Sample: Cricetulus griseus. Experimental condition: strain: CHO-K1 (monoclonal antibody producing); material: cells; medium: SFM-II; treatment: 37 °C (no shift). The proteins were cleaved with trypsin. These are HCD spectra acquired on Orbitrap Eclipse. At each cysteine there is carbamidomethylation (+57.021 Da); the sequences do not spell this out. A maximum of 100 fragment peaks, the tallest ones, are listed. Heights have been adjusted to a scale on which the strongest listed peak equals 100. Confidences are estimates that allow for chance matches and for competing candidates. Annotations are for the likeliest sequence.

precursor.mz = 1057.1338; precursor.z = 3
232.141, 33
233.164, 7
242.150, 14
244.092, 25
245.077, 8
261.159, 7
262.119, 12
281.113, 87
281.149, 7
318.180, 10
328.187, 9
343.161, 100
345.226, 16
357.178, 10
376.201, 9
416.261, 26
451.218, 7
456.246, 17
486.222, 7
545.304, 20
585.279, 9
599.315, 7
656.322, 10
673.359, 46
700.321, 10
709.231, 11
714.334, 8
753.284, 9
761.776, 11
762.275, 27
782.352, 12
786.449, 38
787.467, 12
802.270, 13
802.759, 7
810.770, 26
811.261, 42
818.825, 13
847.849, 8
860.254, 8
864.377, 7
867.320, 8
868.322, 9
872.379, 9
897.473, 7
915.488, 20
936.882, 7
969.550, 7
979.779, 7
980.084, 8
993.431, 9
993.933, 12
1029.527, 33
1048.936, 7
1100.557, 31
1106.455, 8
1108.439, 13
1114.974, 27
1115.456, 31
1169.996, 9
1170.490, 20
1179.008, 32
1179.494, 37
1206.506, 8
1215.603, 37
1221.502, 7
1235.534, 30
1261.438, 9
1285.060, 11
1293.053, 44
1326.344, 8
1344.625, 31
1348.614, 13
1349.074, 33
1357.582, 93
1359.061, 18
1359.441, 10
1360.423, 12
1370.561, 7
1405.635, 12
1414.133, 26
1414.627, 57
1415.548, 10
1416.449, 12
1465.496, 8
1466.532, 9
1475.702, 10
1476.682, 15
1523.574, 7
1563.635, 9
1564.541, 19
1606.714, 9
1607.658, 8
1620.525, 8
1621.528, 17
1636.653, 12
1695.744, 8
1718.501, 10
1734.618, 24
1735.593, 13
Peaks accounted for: 232.141 is y2, 242.150 is internal QI, 244.092 is internal DQ, 245.077 is internal ED, 343.161 is b3, 345.226 is y3, 357.178 is internal DQI, 416.261 is y4, 456.246 is b4, 486.222 is internal DQIE, 545.304 is y5, 585.279 is b5, 673.359 is y6, 700.321 is b6, 786.449 is y7, 872.379 is y15²⁺, 897.473 is y8-H2O, 915.488 is y8, 936.882 is y16²⁺, 993.431 is y17²⁺, 993.933 is y17²⁺ isotope, 1029.527 is y9, 1048.936 is y18-NH3²⁺, 1100.557 is y10, 1106.455 is y19-NH3²⁺, 1114.974 is y19²⁺, 1169.996 is y20-H2O²⁺, 1170.490 is y20-NH3²⁺, 1179.008 is y20²⁺, 1215.603 is y11, 1235.534 is y21²⁺, 1293.053 is y22²⁺, 1344.625 is y12, 1349.074 is y23-NH3²⁺, 1357.582 is y23²⁺, 1405.635 is y24-NH3²⁺, 1414.133 is y24²⁺, 1414.627 is y24²⁺ isotope, 1475.702 is y13, 1606.714 is y14
Best candidate: VDQIEDLQDQLEDMMEDANEIQEALGR with a sodium ion in place of a proton (+21.982 Da); the site is not settled
Match probability: 0.90
Other contenders: -